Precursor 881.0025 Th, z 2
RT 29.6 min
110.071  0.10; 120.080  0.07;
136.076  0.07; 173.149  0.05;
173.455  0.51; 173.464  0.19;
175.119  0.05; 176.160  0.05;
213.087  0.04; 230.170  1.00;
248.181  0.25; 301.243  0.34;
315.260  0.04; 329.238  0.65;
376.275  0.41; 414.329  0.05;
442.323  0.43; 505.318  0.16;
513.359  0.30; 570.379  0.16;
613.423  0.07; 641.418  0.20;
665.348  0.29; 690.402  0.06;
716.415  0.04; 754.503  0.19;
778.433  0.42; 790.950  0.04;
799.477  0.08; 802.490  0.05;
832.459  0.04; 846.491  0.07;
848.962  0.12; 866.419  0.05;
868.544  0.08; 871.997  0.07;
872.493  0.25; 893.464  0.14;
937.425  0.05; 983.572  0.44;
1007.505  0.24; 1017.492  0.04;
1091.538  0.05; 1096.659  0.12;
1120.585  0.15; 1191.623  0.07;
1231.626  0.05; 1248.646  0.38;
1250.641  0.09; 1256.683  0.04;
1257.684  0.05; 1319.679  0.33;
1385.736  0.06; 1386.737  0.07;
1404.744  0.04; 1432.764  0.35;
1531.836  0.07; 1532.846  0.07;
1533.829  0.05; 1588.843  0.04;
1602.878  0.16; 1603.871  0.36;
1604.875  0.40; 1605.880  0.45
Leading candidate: [TMT6plex]-VLAGALNDIC[Carbamidomethyl]EK[TMT6plex] (99%)
Monoisotopic mass: 1759.9908 Da
Error: -0.2 ppm
Intensity explained: 66%
Bonds covered: 11 of 11
Precursor neutral mass: 1759.990 Da
Residues whose order the peaks leave open: none
Peak assignments:
ion	m/z
whole tag	230.170
a1	301.243
b1	329.238
y1	376.275
a2	414.329
b2	442.323
y2	505.318
b3	513.359
b4	570.379
a5	613.423
b5	641.418
y3	665.348
b6	754.503
y4	778.433
b7	868.544
parent-H2O++	871.997
parent-NH3++	872.493
y5	893.464
b8	983.572
y6	1007.505
b9	1096.659
y7	1120.585
y8	1191.623
y9-NH3	1231.626
y9	1248.646
b10	1256.683
b10 isotope	1257.684
y10	1319.679
b11	1385.736
b11 isotope	1386.737
y11	1432.764

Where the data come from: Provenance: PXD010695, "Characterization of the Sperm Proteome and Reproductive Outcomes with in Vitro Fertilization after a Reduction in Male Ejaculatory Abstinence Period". Biological source: Homo sapiens. Sample details: material: sperm from semen; clinical group: normal. Proteolysis: trypsin. For these measurements the instrument was Orbitrap Fusion and fragmentation was done by HCD.